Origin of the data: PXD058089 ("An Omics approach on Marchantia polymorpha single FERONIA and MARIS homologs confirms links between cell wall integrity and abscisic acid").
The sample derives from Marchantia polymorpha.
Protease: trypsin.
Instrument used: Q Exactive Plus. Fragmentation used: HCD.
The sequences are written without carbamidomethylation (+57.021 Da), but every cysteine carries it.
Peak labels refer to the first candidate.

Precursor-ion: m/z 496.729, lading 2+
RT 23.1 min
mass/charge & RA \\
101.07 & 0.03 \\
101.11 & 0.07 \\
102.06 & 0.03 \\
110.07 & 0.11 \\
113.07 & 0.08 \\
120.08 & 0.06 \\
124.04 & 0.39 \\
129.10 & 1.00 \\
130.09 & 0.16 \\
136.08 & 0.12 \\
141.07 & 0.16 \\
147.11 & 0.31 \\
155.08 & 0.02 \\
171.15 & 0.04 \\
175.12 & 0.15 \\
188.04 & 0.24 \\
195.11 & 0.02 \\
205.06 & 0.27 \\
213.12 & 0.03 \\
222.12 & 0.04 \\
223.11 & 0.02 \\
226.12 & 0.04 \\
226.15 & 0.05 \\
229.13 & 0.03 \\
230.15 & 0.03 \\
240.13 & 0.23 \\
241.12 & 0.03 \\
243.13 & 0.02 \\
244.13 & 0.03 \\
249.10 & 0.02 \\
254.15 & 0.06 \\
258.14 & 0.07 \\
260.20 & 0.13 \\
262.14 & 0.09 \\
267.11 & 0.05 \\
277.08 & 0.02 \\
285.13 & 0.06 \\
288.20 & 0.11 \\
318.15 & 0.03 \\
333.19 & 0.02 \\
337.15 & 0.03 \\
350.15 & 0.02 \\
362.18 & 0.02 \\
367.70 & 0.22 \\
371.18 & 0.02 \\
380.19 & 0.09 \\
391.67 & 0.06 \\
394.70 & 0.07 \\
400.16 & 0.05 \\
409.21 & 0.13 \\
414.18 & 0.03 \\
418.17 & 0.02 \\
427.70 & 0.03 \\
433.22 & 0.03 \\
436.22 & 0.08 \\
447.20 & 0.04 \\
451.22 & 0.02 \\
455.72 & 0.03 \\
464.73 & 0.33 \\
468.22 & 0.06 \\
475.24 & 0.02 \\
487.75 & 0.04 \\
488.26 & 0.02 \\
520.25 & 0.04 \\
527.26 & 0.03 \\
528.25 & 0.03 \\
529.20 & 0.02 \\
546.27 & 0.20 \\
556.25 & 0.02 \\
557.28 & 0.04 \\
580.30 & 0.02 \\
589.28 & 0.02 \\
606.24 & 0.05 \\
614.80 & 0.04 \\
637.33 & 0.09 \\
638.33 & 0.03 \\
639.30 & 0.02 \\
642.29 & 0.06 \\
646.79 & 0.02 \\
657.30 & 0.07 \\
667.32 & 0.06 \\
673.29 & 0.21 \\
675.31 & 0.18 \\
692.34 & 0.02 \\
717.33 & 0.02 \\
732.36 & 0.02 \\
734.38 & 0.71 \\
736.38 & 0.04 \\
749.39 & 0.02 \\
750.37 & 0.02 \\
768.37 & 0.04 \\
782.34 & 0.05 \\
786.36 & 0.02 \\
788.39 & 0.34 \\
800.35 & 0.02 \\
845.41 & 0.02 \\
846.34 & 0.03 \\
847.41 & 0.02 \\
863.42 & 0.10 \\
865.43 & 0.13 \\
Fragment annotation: [(147.11, "y_1"), (262.14, "y_2"), (409.21, "y_3"), (546.27, "y_4"), (675.31, "y_5"), (788.39, "y_6"), (394.70, "y_6^2"), (468.22, "y_7^2"), (205.06, "b_2"), (318.15, "b_3"), (846.34, "b_7"), (129.10, "y_1-H2O"), (130.09, "y_1-NH3"), (244.13, "y_2-H2O"), (528.25, "y_4-H2O"), (657.30, "y_5-H2O"), (436.22, "y_7-CH4SO^2"), (141.07, "b_2-CH4SO"), (254.15, "b_3-CH4SO"), (520.25, "b_5-CH4SO"), (667.32, "b_6-CH4SO"), (464.73, "parent-CH4SO^2"), (380.19, "LEH internal"), (414.18, "EHF internal"), (529.20, "EHFD internal"), (101.11, "immonium K"), (102.06, "immonium E"), (110.07, "immonium H"), (120.08, "immonium F")]
Candidate peptides:
* GM(+15.99)LEHFDK - 0.99
Molecular formula: C43H65N11O14S; Order taken from the database: none